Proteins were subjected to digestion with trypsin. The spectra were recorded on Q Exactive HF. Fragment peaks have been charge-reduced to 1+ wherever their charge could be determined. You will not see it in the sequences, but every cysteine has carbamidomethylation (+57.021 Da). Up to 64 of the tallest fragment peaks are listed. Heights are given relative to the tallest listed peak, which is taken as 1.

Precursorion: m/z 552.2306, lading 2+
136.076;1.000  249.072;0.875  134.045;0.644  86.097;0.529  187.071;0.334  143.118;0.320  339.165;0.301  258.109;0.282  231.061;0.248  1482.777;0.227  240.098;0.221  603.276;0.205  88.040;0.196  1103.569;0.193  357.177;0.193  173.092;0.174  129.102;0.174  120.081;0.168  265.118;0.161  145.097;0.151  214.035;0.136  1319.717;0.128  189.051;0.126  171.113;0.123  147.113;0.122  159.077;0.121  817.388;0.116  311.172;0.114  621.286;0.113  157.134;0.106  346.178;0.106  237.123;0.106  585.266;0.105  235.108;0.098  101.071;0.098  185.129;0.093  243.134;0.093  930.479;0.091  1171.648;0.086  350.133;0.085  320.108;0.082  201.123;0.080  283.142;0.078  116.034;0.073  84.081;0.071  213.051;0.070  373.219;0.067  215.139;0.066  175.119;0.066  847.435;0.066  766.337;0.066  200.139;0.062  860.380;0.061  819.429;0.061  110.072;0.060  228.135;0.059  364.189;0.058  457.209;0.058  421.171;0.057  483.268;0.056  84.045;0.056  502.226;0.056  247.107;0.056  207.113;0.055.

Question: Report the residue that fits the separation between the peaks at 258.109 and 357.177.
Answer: The two peaks differ by 99.068; this matches valine (V), residue mass 99.068.

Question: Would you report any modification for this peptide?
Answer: Modifications to report: none.

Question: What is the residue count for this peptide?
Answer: 9 amino acid residues.

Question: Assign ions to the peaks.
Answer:
84.045  Imm-E-H2O
88.040  Imm-D
101.071  Imm-Q
116.034  y1-H2O
134.045  y1
136.076  Imm-Y
159.077  int AD-CO
187.071  int AD
200.139  int QV-CO
207.113  int YA-CO
228.135  int QV
231.061  y2-H2O
235.108  int YA
237.123  int YT-CO
240.098  b2-H2O
247.107  int YT-H2O
249.072  y2
258.109  b2
265.118  int YT
320.108  y3
339.165  b3-H2O
346.178  int VYT-H2O
350.133  int YAD
357.177  b3
364.189  int VYT
502.226  b4-H2O
603.276  b5-H2O
621.286  b5
766.337  b6-H2O

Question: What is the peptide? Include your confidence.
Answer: EQVYTYADD (prob. 0.99)

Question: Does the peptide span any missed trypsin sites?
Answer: No missed sites.

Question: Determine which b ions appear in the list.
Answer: b2, b3 and b5.

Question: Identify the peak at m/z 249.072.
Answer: The annotation at m/z 249.072 is y2, which stands for the last 2 residues (DD), charge 1+.